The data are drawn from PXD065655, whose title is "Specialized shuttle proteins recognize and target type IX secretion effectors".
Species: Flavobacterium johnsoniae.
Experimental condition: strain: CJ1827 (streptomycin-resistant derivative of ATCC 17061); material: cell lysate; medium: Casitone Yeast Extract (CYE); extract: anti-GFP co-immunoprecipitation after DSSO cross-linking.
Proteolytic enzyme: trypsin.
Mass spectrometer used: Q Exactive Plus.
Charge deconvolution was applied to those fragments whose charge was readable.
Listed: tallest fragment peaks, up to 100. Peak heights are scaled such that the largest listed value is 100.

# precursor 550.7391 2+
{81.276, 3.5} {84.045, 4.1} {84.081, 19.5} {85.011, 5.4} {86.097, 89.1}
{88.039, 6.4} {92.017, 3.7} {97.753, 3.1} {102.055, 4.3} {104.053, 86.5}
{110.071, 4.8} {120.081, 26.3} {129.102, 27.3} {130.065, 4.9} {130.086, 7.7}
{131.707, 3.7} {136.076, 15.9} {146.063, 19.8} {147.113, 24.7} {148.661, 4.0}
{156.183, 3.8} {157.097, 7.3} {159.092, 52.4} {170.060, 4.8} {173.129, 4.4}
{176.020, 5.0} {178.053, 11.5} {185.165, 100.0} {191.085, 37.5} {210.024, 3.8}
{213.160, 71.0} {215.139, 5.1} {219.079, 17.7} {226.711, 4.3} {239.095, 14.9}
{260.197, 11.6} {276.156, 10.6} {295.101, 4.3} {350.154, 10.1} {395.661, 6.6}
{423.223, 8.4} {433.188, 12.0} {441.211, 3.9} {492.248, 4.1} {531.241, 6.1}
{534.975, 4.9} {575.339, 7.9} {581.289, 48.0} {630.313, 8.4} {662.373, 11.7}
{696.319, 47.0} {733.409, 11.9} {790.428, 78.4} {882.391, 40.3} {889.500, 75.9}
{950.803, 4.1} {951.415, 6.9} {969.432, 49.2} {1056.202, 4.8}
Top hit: MSWDGTFEK
P(correct): 0.99
Modified residues: none; Calculated mass: 1099.4644 Da; Precursor error: -0.7 ppm; Intensity explained: 45%; Cleavages seen: 7 of 8; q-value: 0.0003; Protein: Gliding motility-associated C-terminal domain-containing protein (SAMN05444388_101192, A0A1M5G014); Residues the ladder does not order: G5-T6
Peaks accounted for: 147.113: y1; 276.156: y2; 423.223: y3; 581.289: y5; 696.319: y6; 882.391: y7; 969.432: y8; 219.079: b2; 129.102: y1-H2O; 130.086: y1-NH3; 433.188: y7-NH3++; 951.415: y8-H2O; 191.085: a2; 84.045: E-H2O immonium; 84.081: K-NH3 immonium; 88.039: D immonium; 102.055: E immonium; 104.053: M immonium; 120.081: F immonium; 159.092: W immonium